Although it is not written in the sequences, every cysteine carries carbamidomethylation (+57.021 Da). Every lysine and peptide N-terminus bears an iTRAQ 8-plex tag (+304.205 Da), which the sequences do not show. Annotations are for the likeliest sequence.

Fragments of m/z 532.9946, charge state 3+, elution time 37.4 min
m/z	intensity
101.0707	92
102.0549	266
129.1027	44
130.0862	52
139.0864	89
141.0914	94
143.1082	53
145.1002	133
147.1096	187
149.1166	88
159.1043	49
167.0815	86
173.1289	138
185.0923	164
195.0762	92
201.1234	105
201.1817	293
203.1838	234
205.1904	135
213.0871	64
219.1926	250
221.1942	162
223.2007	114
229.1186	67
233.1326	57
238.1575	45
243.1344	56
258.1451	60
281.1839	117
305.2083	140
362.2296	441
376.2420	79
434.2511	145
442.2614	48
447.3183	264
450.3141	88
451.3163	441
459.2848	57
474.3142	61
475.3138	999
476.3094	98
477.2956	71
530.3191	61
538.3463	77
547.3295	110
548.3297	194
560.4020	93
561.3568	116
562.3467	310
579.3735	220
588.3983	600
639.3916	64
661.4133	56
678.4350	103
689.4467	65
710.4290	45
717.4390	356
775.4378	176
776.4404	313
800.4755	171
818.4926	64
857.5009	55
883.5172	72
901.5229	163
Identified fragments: 451.3163 -> y1, 579.3735 -> y2, 678.4350 -> y3, 362.2296 -> b1, 475.3138 -> b2, 588.3983 -> b3, 717.4390 -> b4, 818.4926 -> b5, 562.3467 -> y2-17, 661.4133 -> y3-17, 800.4755 -> b5-18, 901.5229 -> b6-18, 447.3183 -> a2, 560.4020 -> a3, 689.4467 -> a4, 173.1289 -> int TV-28, 201.1234 -> int TV, 243.1344 -> int LE, 101.0707 -> imm. Q, 102.0549 -> imm. E, 305.2083 -> whole tag
Interpretation: GLLETTVQK 99%
Modifications: only the fixed ones; Formula: C57[13C]14H125N17[15N]2O21; Explained intensity: 52%; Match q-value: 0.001; Observed mass: 1595.962 Da; Residues whose order the peaks leave open: none

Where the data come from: Sample species: Capra hircus. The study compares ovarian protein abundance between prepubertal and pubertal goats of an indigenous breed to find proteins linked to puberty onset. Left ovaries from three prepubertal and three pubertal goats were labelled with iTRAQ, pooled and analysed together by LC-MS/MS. Conditions of this sample: strain: Anhui white goat; material: ovary; itraq mix: prepubertal and pubertal ovaries. The proteins underwent trypsin digestion. MS/MS acquired on Q Exactive HF.